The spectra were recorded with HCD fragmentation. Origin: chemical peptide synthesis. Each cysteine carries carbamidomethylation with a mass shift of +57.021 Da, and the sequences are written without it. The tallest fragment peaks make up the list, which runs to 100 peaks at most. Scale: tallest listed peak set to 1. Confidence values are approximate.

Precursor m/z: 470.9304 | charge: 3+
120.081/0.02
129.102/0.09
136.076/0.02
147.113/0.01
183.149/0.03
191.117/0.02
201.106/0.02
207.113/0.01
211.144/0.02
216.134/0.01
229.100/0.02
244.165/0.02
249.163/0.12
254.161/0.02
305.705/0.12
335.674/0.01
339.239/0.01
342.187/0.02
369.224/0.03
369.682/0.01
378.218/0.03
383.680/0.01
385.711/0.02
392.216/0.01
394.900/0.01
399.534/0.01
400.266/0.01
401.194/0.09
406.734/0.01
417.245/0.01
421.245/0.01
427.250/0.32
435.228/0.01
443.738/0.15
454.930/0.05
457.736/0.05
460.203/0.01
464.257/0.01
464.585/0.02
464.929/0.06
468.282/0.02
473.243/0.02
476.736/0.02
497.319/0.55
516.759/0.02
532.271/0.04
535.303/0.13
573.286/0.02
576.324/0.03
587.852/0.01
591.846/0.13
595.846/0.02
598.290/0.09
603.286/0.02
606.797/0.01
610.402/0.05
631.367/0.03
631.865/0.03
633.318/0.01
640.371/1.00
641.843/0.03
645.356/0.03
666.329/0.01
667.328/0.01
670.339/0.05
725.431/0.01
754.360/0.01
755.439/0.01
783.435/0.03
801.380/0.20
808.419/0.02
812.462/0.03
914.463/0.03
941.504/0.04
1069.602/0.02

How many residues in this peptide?
Number of residues: 12.

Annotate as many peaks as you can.
640.371 (y11^2+), 497.319 (y4), 427.250 (y11^3+), 801.380 (b7), 591.846 (y10^2+), 535.303 (y9^2+), 305.705 (y5^2+), 249.163 (y4^2+), 129.102 (y1-H2O), 401.194 (b7^2+), 464.929 (p-H2O^3+), 670.339 (int. PIKESD), 457.736 (b8^2+), 610.402 (y5), 941.504 (y8), 631.865 (y11-H2O^2+ M+1), 631.367 (y11-H2O^2+), 183.149 (int. PI-CO), 914.463 (b8), 812.462 (y7), 211.144 (int. PI), 201.106 (a2), 342.187 (b3), 468.282 (int. PIKE), 1069.602 (y9), 229.100 (b2), 244.165 (y2), 254.161 (int. PR), 725.431 (y6), 147.113 (y1), 400.266 (y3), 339.239 (int. PIK), 394.900 (y10^3+), 460.203 (int. KESD), 406.734 (y7^2+)

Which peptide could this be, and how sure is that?
MPIKESDIPRPK
Certainty: 99%
Next best: n/a